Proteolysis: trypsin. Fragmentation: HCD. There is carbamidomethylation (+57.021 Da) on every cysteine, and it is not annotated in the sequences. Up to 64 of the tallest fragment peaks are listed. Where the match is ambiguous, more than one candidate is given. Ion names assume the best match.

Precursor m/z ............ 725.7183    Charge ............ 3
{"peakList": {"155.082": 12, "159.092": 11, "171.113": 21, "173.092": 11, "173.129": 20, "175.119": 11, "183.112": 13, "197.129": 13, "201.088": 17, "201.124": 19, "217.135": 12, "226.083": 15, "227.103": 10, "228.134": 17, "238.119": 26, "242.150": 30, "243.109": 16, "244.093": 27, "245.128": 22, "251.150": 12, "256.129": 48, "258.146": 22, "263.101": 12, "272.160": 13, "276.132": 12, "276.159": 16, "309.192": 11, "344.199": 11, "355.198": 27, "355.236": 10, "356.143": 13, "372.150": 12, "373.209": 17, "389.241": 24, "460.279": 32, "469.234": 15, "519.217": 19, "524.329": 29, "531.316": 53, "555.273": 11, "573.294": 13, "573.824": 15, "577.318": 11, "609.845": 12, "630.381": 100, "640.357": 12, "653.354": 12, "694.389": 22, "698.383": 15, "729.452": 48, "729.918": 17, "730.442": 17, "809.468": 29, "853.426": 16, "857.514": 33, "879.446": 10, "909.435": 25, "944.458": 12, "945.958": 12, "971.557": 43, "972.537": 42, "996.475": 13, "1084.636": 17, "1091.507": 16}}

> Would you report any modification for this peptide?
No reportable modification.

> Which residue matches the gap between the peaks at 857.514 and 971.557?
The observed gap, 114.043, agrees with the residue mass of asparagine (N), 114.043.

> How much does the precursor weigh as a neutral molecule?
The calculation (m/z − 1.00728) × 3 returns 2174.133 Da.

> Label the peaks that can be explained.
ion	m/z
y2+	276.159
y3+	389.241
y4+	460.279
y5+	531.316
y6+	630.381
y7+	729.452
y8+	857.514
y9+	971.557
y10+	1084.636
b2+	173.092
b4+	373.209
b6+	573.294
b10+	1091.507
y2-H2O+	258.146
b2-H2O+	155.082
b3-H2O+	256.129
b4-H2O+	355.198
b6-H2O+	555.273
b9-H2O+	944.458
int(VA)	171.113
int(TV-CO)	173.129
int(TV-H2O)	183.112
int(AE)	201.088
int(TV)	201.124
int(NE-H2O)	226.083
int(LN)	228.134
int(VAA)	242.150
int(QN)	243.109
int(NE)	244.093
int(TVA)	272.160
int(VAAL)	355.236
int(QNE)	372.150

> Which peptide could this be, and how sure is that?
ATTVAEFQNELNQVVAALEK (99%)

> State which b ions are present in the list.
b2, b4, b6 and b10.